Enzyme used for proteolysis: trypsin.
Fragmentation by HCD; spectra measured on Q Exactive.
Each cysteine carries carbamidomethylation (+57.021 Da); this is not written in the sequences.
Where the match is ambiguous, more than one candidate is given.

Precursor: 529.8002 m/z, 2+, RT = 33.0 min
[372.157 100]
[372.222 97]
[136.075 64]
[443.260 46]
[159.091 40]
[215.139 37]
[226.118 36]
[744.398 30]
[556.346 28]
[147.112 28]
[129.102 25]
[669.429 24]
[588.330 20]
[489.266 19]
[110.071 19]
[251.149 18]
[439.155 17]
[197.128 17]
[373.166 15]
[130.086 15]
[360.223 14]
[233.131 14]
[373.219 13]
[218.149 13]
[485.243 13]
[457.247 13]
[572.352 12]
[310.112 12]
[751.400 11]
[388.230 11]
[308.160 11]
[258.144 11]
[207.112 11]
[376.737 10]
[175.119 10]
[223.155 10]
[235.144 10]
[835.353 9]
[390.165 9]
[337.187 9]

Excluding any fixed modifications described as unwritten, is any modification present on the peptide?
Yes, specifically oxidation on M3.

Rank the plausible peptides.
ELM(ox)ILAPQK 99%

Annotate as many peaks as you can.
  147.112 y1
  372.222 y3
  443.260 y4
  556.346 y5
  669.429 y6
  390.165 b3
  129.102 y1-H2O
  130.086 y1-NH3
  258.144 y2-NH3
  372.157 b3-H2O
  485.243 b4-H2O
  215.139 a2
  226.118 int PQ

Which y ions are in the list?
y1, y3, y4, y5 and y6.

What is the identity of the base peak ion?
The m/z 372.157 peak is b3-H2O, meaning the first 3 residues (ELM), charge 1+ after loss of water.

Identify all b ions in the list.
b3.

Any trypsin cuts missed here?
No.